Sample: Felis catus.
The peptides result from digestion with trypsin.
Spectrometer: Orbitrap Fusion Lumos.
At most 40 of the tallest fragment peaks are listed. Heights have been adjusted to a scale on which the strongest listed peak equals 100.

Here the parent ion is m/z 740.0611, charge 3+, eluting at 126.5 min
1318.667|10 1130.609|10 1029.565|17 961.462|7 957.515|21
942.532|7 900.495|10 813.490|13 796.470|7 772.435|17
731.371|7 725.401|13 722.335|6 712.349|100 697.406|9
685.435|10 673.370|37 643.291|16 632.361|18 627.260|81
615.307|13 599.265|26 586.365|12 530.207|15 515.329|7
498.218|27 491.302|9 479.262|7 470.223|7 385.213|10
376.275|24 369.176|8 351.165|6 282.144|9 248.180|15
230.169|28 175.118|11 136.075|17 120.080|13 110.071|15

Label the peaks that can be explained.
- b5+, 673.370
- intact tag, 230.169
- b8+, 957.515
- y9+, 1029.565
- b6+, 772.435
- y7+, 813.490
- y5+, 586.365
- y1+, 175.118
- b7+, 900.495
- y10+, 1130.609
- y6+, 685.435
- y12+, 1318.667
- y8+, 942.532
- y7-NH3+, 796.470
- y4+, 515.329

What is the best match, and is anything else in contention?
1. (+229.16)-IGGTDVQGMTSEQVAQVLR [firm]